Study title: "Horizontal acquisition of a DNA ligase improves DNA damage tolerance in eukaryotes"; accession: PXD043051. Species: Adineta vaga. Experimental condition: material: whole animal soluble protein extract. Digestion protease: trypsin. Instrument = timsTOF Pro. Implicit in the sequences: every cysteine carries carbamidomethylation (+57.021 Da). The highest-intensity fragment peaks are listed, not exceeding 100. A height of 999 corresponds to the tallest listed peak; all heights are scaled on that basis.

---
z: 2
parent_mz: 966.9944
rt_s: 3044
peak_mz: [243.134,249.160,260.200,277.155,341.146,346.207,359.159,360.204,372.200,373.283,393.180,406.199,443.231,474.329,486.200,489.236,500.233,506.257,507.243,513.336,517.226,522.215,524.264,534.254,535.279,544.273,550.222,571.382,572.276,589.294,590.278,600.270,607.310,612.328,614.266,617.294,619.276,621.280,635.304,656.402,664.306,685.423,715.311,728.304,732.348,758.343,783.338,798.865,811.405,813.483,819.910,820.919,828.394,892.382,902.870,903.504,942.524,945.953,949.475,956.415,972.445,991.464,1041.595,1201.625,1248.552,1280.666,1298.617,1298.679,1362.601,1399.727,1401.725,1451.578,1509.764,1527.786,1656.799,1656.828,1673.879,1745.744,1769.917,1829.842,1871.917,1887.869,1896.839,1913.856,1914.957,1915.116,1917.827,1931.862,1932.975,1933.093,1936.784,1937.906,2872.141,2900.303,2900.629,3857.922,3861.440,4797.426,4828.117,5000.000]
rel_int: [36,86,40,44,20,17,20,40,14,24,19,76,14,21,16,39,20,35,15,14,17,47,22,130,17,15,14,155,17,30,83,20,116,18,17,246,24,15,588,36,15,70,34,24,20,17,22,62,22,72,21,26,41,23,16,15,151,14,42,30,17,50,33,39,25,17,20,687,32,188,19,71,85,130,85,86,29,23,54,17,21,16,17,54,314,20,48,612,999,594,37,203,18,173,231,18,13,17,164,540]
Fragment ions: 260.200 y2, 373.283 y3, 474.329 y4, 571.382 y5, 685.423 y6, 813.483 y7, 942.524 y8, 1041.595 y9, 1201.625 y10, 1298.679 y11, 1399.727 y12, 1527.786 y13, 1656.828 y14, 1769.917 y15, 277.155 b2, 406.199 b3, 534.254 b4, 635.304 b5, 892.382 b7, 991.464 b8, 1248.552 b10, 1362.601 b11, 1280.666 y11-H2O, 1509.764 y13-H2O, 819.910 y14-H2O++, 517.226 b4-NH3, 617.294 b5-H2O, 249.160 a2, 506.257 a4, 607.310 a5, 1932.975 parent, 341.146 EQT-H2O internal, 359.159 EQT internal, 486.200 PCVE internal, 728.304 PCVEQN internal
Assignment: YLEQTPCVEQNPTIIK (prob. 0.99)
Calculated monoisotopic mass: 1931.9663 Da
Explained intensity: 50%
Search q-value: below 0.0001